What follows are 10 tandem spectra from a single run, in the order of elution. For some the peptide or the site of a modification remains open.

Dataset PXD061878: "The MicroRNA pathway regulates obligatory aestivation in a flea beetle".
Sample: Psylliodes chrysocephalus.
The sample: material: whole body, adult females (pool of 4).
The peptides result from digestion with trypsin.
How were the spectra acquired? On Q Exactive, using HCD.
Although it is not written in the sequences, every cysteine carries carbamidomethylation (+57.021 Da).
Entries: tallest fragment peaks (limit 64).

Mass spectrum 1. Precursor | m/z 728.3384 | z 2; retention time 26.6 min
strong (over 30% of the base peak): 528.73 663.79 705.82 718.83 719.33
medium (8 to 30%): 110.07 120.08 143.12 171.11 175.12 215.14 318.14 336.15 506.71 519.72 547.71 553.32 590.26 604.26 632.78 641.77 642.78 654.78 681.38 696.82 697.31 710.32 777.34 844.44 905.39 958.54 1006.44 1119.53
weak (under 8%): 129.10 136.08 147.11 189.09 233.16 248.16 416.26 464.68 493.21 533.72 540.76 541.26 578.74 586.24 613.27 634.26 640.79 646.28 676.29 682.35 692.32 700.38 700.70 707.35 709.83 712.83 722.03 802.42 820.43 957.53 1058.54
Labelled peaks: y1+ at 175.12, y5+ at 676.29, y6+ at 777.34, y7+ at 905.39, y8+ at 1006.44, y9+ at 1119.53, b2+ at 189.09, b3+ at 336.15, b3-H2O+ at 318.14, parent-H2O++ at 718.83, parent-NH3++ at 719.33, imm F at 120.08
Candidates, best first:
#1 TSFLTQTEEENR picked at isotope +1 | fairly confident, 90%
Order not shown by the fragments: T1-S2, E8-N11

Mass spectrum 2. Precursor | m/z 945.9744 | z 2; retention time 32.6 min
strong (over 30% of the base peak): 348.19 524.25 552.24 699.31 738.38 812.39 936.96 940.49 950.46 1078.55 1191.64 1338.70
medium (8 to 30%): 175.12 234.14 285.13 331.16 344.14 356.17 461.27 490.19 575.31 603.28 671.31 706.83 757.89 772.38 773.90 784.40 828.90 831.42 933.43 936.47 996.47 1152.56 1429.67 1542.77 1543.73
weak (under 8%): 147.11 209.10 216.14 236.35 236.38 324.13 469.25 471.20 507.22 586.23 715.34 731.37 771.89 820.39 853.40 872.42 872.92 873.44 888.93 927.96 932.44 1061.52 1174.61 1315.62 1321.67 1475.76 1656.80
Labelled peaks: y1+ at 147.11, y2+ at 234.14, y3+ at 348.19, y4+ at 461.27, y5+ at 575.31, y6+ at 738.38, y7+ at 853.40, y8+ at 950.46, y9+ at 1078.55, y10+ at 1191.64, y11+ at 1338.70, y12+ at 1475.76, y13++ at 773.90, y14++ at 831.42, y15++ at 888.93, b3+ at 344.14, b5+ at 552.24, b6+ at 699.31, b7+ at 812.39, b8+ at 940.49, b10+ at 1152.56, b11+ at 1315.62, b12+ at 1429.67, b12++ at 715.34, b13+ at 1542.77, b13++ at 771.89, b14+ at 1656.80, b14++ at 828.90, b15++ at 872.42, y2-H2O+ at 216.14, y3-NH3+ at 331.16, y8-H2O+ at 932.44, y8-NH3+ at 933.43, y9-NH3+ at 1061.52, y10-NH3+ at 1174.61, y11-NH3+ at 1321.67, b12-NH3++ at 706.83, b14-NH3++ at 820.39, a5+ at 524.25, a6+ at 671.31, a7+ at 784.40, parent-H2O++ at 936.47, parent-NH3++ at 936.96, internal AH at 209.10, internal HF at 285.13, internal DAH at 324.13, internal AHF at 356.17, internal AHFL at 469.25, internal DAHF at 471.20, internal PDYN at 490.19, internal PDYNI at 603.28, b15++ 13C at 872.92
Candidates, best first:
#1 LDDAHFLKPDYNINSK picked at isotope +1 | confident, 99%
Order not shown by the fragments: none

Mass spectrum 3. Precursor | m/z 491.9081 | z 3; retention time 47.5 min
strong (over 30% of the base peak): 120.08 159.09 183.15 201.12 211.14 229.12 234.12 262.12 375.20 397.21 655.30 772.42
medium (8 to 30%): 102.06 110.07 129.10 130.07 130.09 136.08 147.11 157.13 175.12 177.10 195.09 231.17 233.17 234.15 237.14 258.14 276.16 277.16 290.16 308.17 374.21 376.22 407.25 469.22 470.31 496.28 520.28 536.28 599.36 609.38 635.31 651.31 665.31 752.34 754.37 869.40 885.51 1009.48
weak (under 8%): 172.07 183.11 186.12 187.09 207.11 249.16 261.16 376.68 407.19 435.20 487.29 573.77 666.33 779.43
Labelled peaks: y1+ at 175.12, y3+ at 435.20, y5+ at 665.31, y6+ at 752.34, y6++ at 376.68, y9+ at 1009.48, y10++ at 573.77, b2+ at 229.12, a2+ at 201.12, imm E at 102.06, imm H at 110.07, imm F at 120.08
Candidates, best first:
#1 DIVHSGLSFT(-h2o)MER | leaning, 70%
#2 something unlisted | doubtful, 30%

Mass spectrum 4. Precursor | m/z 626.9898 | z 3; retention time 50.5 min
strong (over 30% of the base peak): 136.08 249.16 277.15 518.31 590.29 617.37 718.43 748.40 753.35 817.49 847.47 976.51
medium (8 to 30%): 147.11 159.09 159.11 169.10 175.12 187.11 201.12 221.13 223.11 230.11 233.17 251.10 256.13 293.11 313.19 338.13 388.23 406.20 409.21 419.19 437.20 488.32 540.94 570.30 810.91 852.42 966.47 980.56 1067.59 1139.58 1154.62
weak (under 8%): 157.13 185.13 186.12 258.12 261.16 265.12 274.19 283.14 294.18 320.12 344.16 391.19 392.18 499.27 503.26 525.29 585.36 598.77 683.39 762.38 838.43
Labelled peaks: y1+ at 175.12, y2+ at 274.19, y3+ at 388.23, y4+ at 503.26, y5+ at 590.29, y6+ at 753.35, y7+ at 852.42, y8+ at 966.47, b2+ at 185.13, b3+ at 313.19, b4+ at 499.27, b5+ at 570.30, b6+ at 683.39, a2+ at 157.13, internal TQN at 344.16, imm Y at 136.08, imm W at 159.09
Candidates, best first:
#1 LAQWAITQNVYSDNVR picked at isotope +1 | confident, 99%
Order not shown by the fragments: L1-A2, T7-Q8

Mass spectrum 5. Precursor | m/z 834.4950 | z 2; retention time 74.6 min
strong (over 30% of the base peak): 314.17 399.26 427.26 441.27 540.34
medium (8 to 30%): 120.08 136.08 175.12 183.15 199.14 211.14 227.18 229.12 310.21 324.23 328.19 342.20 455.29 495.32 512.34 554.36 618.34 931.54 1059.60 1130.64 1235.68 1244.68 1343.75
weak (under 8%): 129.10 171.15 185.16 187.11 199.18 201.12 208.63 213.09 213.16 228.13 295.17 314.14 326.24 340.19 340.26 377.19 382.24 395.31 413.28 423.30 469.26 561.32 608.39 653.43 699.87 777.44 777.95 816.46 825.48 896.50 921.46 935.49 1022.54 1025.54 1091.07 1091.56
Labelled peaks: y1+ at 175.12, y3+ at 377.19, y5+ at 561.32, y9+ at 931.54, y10+ at 1059.60, y11+ at 1130.64, y12+ at 1244.68, y13+ at 1343.75, y15++ at 777.44, b2+ at 211.14, b3+ at 324.23, b4+ at 423.30, a2+ at 183.15, parent-NH3++ at 825.48
Candidates, best first:
#1 LPIVNAQGSLIALMAR picked at isotope +1 | fairly confident, 90%
Order not shown by the fragments: G8-I11, A12-L13, M14-A15

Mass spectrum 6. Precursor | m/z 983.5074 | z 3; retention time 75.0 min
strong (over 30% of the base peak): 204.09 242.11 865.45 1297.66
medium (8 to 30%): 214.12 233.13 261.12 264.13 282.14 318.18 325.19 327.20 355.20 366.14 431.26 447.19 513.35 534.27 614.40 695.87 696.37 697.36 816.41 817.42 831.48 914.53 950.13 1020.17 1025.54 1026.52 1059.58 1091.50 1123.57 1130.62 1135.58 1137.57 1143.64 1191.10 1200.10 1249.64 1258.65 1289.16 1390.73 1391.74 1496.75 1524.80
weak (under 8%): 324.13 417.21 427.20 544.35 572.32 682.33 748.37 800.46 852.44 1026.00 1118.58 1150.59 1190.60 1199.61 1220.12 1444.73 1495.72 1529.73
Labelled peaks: y4+ at 513.35, y5+ at 614.40, y6+ at 800.46, y7+ at 914.53, y9+ at 1143.64, y9++ at 572.32, y10+ at 1258.65, y11+ at 1444.73, y17++ at 1025.54, y19++ at 1135.58, y20++ at 1199.61, y22++ at 1297.66, y22+++ at 865.45, b2+ at 242.11, b3+ at 355.20, y20-H2O++ at 1190.60, y20-NH3++ at 1191.10, y22-NH3++ at 1289.16, a2+ at 214.12, a3+ at 327.20, internal PVQ at 325.19, internal PVQGYH at 682.33
Candidates, best first:
#1 (fo)-NVLPVQGYHGIQGLWDTQNWTPLKR | fairly confident, 85%
#2 something unlisted | doubtful, 15%
Mass error: -3.0 ppm; Order not shown by the fragments: N1-V2, P4-V5, G7-Y8, H9-L14, T17-Q18, P22-R25

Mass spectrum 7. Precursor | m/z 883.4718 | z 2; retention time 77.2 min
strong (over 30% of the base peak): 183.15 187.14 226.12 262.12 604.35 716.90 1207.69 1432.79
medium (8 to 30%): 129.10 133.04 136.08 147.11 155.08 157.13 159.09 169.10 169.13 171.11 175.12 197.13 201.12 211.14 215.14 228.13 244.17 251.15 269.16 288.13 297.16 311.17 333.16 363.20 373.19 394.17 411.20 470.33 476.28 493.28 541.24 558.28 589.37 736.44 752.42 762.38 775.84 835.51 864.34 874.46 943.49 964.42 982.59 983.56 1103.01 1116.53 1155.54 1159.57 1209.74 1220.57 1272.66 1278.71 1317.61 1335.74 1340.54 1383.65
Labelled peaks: y1+ at 175.12, y3+ at 363.20, y4+ at 476.28, y5+ at 589.37, y6+ at 736.44, y7+ at 835.51, y8+ at 982.59, y10+ at 1207.69, y10++ at 604.35, y11+ at 1278.71, y12+ at 1335.74, y13+ at 1432.79, y13++ at 716.90, y14++ at 752.42, b2+ at 262.12, b3+ at 333.16, b6+ at 558.28, b6-NH3+ at 541.24, b11-NH3+ at 1159.57, b12-NH3+ at 1272.66, parent-NH3++ at 874.46, internal PG at 155.08, internal AP at 169.10, internal LS at 201.12, internal PQ at 226.12, internal APQ at 297.16, internal PQF at 373.19
Candidates, best first:
#1 FNAPGAPQFVFLLSTR picked at isotope +1 | fairly confident, 90%
Order not shown by the fragments: F1-N2, P7-Q8, S14-T15

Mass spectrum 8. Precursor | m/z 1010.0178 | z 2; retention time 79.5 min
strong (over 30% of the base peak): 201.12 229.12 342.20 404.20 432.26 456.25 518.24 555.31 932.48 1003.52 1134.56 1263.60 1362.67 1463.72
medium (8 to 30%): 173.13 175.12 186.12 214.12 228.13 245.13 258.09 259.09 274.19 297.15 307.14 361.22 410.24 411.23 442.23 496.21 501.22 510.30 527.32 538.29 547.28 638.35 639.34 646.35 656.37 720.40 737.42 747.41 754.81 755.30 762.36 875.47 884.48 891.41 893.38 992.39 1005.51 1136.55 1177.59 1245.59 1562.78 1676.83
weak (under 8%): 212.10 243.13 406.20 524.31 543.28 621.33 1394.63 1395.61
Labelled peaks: y1+ at 175.12, y2+ at 274.19, y3+ at 361.22, y4+ at 432.26, y5+ at 547.28, y6+ at 646.35, y7+ at 747.41, y8+ at 875.47, y9+ at 932.48, y10+ at 1003.52, y11+ at 1134.56, y12+ at 1263.60, y13+ at 1362.67, y14+ at 1463.72, y15+ at 1562.78, y16+ at 1676.83, b2+ at 229.12, b3+ at 342.20, b4+ at 456.25, b5+ at 555.31, b6+ at 656.37, b8+ at 884.48, y12-H2O+ at 1245.59, b5-NH3+ at 538.29, b6-H2O+ at 638.35, b7-H2O+ at 737.42, a2+ at 201.12, a5+ at 527.32, internal NV-CO at 186.12, internal NV at 214.12, internal LN at 228.13
Candidates, best first:
#1 DLLNVTVEMAGQTVDASVR picked at isotope +1 | confident, 99%
Order not shown by the fragments: D1-L2

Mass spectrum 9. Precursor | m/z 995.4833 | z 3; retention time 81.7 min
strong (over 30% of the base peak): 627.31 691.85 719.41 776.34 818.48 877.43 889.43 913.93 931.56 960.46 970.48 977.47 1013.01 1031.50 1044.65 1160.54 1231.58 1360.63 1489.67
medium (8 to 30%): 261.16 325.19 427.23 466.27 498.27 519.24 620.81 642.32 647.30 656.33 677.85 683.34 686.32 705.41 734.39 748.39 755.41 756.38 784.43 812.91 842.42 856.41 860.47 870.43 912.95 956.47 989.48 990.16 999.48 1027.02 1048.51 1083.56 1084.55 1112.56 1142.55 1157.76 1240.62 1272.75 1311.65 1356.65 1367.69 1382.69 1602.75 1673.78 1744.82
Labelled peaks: y2+ at 261.16, y4+ at 519.24, y5+ at 647.30, y6+ at 776.34, y7+ at 889.43, y8+ at 960.46, y9+ at 1031.50, y10+ at 1160.54, y11+ at 1231.58, y12+ at 1360.63, y13+ at 1489.67, y14+ at 1602.75, y15+ at 1673.78, y16+ at 1744.82, b3+ at 427.23, b4+ at 498.27, b5+ at 627.31, b6+ at 755.41, b7+ at 870.43, b8+ at 999.48, b9+ at 1112.56, b10+ at 1240.62, b10++ at 620.81, b11+ at 1311.65, b11++ at 656.33, b12+ at 1382.69, b12++ at 691.85, b13++ at 748.39, b14++ at 812.91, b15++ at 877.43, b16++ at 912.95, b17++ at 977.47, b19++ at 1048.51, y10-H2O+ at 1142.55, b12-NH3++ at 683.34, parent-H2O+++ at 989.48
Candidates, best first:
#1 (fo)-RLEAEKDELQAALEEAEAALEQEENK | doubtful, 35%
#2 something unlisted | leaning, 65%

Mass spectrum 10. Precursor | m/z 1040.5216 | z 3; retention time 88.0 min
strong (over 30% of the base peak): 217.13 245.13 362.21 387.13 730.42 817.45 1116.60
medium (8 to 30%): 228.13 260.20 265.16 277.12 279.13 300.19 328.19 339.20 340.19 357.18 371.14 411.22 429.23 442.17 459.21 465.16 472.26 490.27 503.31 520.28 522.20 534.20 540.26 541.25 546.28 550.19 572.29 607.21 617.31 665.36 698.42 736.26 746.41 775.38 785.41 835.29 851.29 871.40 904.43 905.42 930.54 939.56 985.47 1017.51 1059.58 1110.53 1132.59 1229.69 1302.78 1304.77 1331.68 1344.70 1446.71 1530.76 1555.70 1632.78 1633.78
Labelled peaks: y2+ at 260.20, y4+ at 520.28, y6+ at 730.42, y7+ at 817.45, y8+ at 930.54, y9+ at 1059.58, y10+ at 1116.60, y11+ at 1229.69, y12+ at 1344.70, y14+ at 1530.76, y19-NH3++ at 1110.53, internal PIE at 340.19, internal YGED at 465.16
Candidates, best first:
#1 QMLLQHMRQMQYGEDLGELSPIEMLK picked at isotope +1 | fairly confident, 85%
#2 something unlisted | doubtful, 15%
Order not shown by the fragments: Q1-Y12, G13-E14, P21-I22, E23-M24, L25-K26